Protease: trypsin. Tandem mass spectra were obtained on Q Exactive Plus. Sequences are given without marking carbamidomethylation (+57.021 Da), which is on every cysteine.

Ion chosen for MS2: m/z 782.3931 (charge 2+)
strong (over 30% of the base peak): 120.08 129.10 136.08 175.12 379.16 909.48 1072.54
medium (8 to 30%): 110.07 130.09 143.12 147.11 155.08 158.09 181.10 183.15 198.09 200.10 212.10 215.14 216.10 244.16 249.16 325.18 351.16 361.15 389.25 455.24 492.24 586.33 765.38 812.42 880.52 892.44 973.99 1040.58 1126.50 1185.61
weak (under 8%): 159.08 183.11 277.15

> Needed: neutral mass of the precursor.
The m/z less the proton mass (1.00728), all multiplied by 2, is 1562.772 Da.

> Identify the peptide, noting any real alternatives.
NTYIYPPEPSINR
Est. probability: 0.99

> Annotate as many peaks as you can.
* 136.08 = immonium Y
* 158.09 = y1-NH3
* 175.12 = y1
* 198.09 = b2-H2O
* 216.10 = b2
* 249.16 = internal YI-CO
* 277.15 = internal YI
* 351.16 = a3
* 361.15 = b3-H2O
* 379.16 = b3
* 455.24 = y8(2+)
* 492.24 = b4
* 586.33 = y5
* 812.42 = y7
* 892.44 = y8-NH3
* 909.48 = y8
* 1072.54 = y9
* 1185.61 = y10

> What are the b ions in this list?
b2, b3 and b4.

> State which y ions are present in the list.
y1, y5, y7, y8, y9 and y10.

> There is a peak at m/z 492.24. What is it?
The ion at m/z 492.24 is b4, corresponding to the first 4 residues (NTYI), charge 1+.